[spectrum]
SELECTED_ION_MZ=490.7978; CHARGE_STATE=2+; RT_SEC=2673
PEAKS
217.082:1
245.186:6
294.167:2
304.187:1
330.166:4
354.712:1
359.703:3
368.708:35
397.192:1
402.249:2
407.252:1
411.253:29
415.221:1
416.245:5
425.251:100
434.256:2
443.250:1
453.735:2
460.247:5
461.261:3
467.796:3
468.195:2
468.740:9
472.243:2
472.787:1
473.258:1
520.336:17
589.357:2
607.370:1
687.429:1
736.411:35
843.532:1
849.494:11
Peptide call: HRLISELL, probability 0.50 / HRLISEIL, probability 0.50
Observed mass: 979.581 Da
Interpreted peaks (first sequence):
425.251 → b7++
368.708 → b6++
736.411 → b6+
520.336 → b4+
849.494 → b7+
245.186 → y2+
416.245 → b7-H2O++
330.166 → int ISE
359.703 → b6-H2O++
461.261 → y4+
294.167 → b2+
589.357 → b5-H2O+
443.250 → y4-H2O+
217.082 → int SE
607.370 → b5+
304.187 → b5++
407.252 → b3+
843.532 → y7+
687.429 → y6+

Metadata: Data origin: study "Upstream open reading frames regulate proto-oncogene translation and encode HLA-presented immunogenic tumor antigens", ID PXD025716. The sample is from Homo sapiens. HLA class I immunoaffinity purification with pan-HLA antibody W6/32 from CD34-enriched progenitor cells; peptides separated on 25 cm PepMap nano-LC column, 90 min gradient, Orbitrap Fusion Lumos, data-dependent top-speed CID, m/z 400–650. Digestion: none; peptides measured without protease treatment. Fragmentation was carried out by CID.